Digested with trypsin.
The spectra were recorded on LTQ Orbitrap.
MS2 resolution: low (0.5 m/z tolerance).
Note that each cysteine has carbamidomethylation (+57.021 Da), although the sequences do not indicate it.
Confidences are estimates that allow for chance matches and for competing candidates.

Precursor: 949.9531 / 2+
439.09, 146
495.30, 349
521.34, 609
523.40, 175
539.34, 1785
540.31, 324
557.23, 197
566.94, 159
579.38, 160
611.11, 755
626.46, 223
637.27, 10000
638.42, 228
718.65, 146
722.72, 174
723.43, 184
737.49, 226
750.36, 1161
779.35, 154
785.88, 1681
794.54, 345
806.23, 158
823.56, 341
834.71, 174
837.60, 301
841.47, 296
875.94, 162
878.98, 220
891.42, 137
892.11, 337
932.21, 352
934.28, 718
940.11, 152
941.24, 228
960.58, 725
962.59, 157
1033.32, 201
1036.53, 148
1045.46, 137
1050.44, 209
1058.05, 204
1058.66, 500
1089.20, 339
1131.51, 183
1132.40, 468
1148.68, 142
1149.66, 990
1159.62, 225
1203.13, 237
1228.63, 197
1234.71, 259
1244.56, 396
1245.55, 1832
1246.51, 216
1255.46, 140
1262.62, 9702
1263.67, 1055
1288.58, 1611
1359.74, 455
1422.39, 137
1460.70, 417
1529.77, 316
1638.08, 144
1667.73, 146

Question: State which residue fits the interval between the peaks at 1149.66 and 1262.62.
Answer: The gap is 112.96, which matches leucine or isoleucine (L/I), residue mass 113.08.

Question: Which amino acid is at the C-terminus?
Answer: Arginine [R].

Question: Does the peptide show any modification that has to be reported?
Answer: The answer is yes: phosphorylation on S15.

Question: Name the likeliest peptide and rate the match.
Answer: VNDPNAPEQALIPTS[+79.9663]PR
Reliability: confident, 98%

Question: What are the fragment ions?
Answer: 539.34 y5-H3PO4+, 611.11 b6+, 637.27 y5+, 638.42 y5+ 13C, 750.36 y6+, 785.88 y14++, 794.54 y15-H3PO4++, 837.60 b8+, 934.28 y8+, 1132.40 b11-NH3+, 1149.66 b11+, 1234.71 a12+, 1244.56 b12-H2O+, 1245.55 b12-NH3+, 1246.51 b12-NH3+ 13C, 1262.62 b12+, 1263.67 b12+ 13C, 1288.58 y11+, 1460.70 b14+, 1529.77 b15-H3PO4+

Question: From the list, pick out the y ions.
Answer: y5, y6, y8, y11 and y14.

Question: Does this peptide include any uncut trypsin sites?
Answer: It has none.

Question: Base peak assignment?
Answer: The peak at m/z 637.27 is the ion y5+, which here means the last 5 residues (PTSPR), charge 1+.